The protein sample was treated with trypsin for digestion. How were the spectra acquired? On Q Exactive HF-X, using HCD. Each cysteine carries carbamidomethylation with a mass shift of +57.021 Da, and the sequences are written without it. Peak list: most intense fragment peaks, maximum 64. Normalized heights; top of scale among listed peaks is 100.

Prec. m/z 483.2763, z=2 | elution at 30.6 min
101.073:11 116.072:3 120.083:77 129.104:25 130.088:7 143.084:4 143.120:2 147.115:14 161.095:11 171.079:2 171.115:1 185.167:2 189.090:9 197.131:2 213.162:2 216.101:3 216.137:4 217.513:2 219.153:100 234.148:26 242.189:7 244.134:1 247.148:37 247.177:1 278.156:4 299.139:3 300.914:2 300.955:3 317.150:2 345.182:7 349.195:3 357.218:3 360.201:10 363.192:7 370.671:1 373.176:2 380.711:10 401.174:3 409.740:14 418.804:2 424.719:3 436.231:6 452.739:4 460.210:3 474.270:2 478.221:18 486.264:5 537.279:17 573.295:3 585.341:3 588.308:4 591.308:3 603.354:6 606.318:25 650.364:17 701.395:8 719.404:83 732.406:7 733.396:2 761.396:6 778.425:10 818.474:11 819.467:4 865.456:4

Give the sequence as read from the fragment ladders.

The precursor ion (m/z 483.2763, charge 2+) has a neutral mass of 964.538 Da.

Start at 19.018 (water plus a proton) and follow the y series from the C-terminus:
y1 147.115: +128.097 = K
y2 234.148: +87.033 = S
y3 363.192: +129.044 = E
y4 478.221: +115.029 = D
y5 606.318: +128.097 = K
y6 719.404: +113.086 = L/I
y7 818.474: +99.070 = V
Spacing between the final y ion and MH+: 147.07 = F

The b series goes from the N-terminus, and its starting value is a proton (1.007):
b2 247.148: +246.141 = possibly F + V
b? 603.354: +356.206 = an unread stretch
b? 732.406: +129.052 = E
Delta mass, final b ion to full peptide (MH+ minus water): 215.13 = possibly K + S

It matches FVLKDESK, which is 964.523 Da by calculation. Telling L from I takes more than these masses.

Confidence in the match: very strong, 99%
Marked peaks: Imm-F (120.083) | y1-H2O (129.104) | y1-NH3 (130.088) | y1 (147.115) | VL-CO internal (185.167) | VL internal (213.162) | y2-H2O (216.137) | a2 (219.153) | y2 (234.148) | LK internal (242.189) | KD internal (244.134) | b2 (247.148) | y3-H2O (345.182) | LKD internal (357.218) | y3 (363.192) | KDE internal (373.176) | y7++ (409.740) | y4-H2O (460.210) | p-H2O++ (474.270) | y4 (478.221) | LKDE internal (486.264) | y5-H2O (588.308) | b5 (603.354) | y5 (606.318) | y6-H2O (701.395) | y6 (719.404) | b6 (732.406) | y7 (818.474)